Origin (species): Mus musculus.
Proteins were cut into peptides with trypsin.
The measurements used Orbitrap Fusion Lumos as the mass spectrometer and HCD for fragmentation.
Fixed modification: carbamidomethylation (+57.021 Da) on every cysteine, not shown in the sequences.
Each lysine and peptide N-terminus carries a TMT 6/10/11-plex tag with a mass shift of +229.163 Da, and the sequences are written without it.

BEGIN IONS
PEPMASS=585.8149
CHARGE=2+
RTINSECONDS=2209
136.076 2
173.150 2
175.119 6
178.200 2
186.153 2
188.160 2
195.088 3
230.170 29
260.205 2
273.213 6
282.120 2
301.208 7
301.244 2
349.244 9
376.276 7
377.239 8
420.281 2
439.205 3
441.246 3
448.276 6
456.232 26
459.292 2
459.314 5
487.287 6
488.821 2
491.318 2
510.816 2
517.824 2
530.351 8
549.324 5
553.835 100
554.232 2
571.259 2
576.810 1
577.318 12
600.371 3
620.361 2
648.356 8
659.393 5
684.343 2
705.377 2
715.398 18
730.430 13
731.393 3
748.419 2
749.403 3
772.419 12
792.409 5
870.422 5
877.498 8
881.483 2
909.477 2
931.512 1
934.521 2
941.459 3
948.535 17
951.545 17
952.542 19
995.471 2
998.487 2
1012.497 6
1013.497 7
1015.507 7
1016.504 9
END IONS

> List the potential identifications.
1) AWLDGHSR (confidence 0.99)

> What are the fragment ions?
y1 175.119
cleaved tag 230.170
a1 273.213
int. GHS 282.120
b1 301.208
y4-NH3 439.205
y4 456.232
a2 459.292
b2 487.287
y5-NH3 554.232
y5 571.259
precursor-H2O²⁺ 576.810
b3 600.371
y6 684.343
b4 715.398
b5 772.419
y7 870.422
a6 881.483
b6 909.477

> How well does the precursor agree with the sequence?
That is an error of +0.7 ppm, since the calculated m/z is 585.8145.

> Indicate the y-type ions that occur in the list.
y1, y4, y5, y6 and y7.

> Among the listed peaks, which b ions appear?
b1, b2, b3, b4, b5 and b6.

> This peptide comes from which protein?
3-hydroxyanthranilate 3,4-dioxygenase (Haao, Q78JT3), residues 185 to 192.